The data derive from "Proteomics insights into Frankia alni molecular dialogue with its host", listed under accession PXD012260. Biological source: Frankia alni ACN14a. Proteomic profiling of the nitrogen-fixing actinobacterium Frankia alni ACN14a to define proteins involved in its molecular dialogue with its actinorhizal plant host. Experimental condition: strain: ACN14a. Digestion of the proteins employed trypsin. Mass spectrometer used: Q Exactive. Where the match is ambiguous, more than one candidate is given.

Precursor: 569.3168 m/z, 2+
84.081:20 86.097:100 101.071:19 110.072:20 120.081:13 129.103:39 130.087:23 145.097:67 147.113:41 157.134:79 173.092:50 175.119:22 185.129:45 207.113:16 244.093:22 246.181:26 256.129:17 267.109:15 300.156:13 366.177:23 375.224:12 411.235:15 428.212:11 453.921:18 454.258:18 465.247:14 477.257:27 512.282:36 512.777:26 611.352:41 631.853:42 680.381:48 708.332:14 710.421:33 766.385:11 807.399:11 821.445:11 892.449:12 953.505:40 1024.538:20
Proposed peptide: LADQVVHEVK (almost certain)
Modifications: none
Formula: C50H84N14O16
Calculated mass: 1136.6190 Da
Protein: Chromosome partitioning protein parA (parA, Q0RAP1)
Organism: Frankia alni
Observed mass: 1136.619 Da
Annotation: 147.113 y1 | 246.181 y2 | 375.224 y3 | 512.282 y4 | 611.352 y5 | 710.421 y6 | 953.505 y8 | 477.257 y8(2+) | 1024.538 y9 | 512.777 y9(2+) | 185.129 b2 | 300.156 b3 | 428.212 b4 | 892.449 b8 | 129.103 y1-18 | 130.087 y1-17 | 821.445 y7-17 | 157.134 a2 | 244.093 int DQ | 267.109 int HE | 366.177 int VHE | 465.247 int VVHE | 84.081 immonium K-17 | 86.097 immonium L/I | 101.071 immonium Q | 110.072 immonium H